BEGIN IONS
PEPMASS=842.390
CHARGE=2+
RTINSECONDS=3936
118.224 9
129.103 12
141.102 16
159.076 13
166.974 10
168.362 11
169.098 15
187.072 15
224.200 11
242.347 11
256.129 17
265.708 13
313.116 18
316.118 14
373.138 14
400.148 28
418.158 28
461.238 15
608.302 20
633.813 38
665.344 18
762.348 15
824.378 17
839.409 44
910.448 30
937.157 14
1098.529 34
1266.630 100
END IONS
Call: DASGSPASTASSGSSSSLK, 90%
Modified residues: none
Chemical formula: C65H110N20O32
Bond coverage: 6 of 18
Source protein: Transducin-like enhancer protein 1 (Tle1, Q62440)
Organism: Mus musculus
Neutral mass: 1682.765 Da
Order not shown by the fragments: D1-A2, S3-S5, P6-A7, S8-T9, G13-K19
Peak assignments:
* 129.10 = y1-H2O
* 141.10 = int(PA-CO)
* 159.08 = a2
* 169.10 = int(PA)
* 187.07 = b2
* 256.13 = int(SPA)
* 313.12 = b4-H2O
* 400.15 = b5-H2O
* 418.16 = b5
* 633.81 = y14++
* 665.34 = y7
* 839.41 = y9
* 910.45 = y10
* 1098.53 = y12
* 1266.63 = y14

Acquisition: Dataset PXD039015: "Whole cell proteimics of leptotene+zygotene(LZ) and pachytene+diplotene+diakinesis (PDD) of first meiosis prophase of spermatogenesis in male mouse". The biological material was derived from Mus musculus. The proteins were cleaved with trypsin. The spectra come from Q Exactive Plus, and fragmentation was by HCD.